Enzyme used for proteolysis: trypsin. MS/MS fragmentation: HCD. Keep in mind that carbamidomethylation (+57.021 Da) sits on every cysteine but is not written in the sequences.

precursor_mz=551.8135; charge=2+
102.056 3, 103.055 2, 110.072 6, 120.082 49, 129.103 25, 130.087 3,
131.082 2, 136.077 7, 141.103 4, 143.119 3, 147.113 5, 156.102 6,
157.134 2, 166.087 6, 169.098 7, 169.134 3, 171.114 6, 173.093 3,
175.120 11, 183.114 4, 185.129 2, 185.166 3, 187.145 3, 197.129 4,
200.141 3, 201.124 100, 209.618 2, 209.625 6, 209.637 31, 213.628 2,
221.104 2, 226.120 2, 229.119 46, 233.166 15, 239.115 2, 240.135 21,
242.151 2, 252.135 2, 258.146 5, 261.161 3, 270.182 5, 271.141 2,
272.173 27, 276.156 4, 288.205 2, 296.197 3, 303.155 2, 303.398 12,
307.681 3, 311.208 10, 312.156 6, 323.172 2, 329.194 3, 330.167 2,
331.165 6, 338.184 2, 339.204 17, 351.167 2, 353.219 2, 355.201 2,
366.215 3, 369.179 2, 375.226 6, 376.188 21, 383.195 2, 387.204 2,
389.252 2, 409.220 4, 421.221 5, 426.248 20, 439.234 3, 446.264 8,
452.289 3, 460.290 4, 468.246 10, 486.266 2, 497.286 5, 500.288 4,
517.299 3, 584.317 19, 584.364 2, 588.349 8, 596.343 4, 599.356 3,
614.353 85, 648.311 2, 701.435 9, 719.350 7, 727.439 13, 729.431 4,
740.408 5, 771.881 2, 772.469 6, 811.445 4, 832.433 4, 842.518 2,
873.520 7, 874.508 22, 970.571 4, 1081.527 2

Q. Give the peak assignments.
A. y1 +K 147.113 | y2 +E 276.156 | y3 +V 375.226 | y4 +A 446.264 | y5 +A 517.299 | y6 +P 614.353 | y6++ 307.681 | y7 +I 727.439 | y8 +F 874.508 | b2 +DI 229.119 | b3 +F 376.188 | y1-H2O 129.103 | y1-NH3 130.087 | y2-H2O 258.146 | y6-H2O 596.343 | y9-NH3 970.571 | a2 201.124 | int. PA-CO 141.103 | int. AV-CO 143.119 | int. PA 169.098 | int. AV 171.114 | int. IF-CO 233.166 | int. PAA 240.135 | int. AAV 242.151 | int. IF 261.161 | int. PAAV 339.204 | int. IPAA 353.219 | int. PAAVE 468.246 | E immonium 102.056 | F immonium 120.082

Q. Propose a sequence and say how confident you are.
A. DIFIPAAVEK (confident)

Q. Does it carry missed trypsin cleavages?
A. None.

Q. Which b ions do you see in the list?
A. b2 and b3.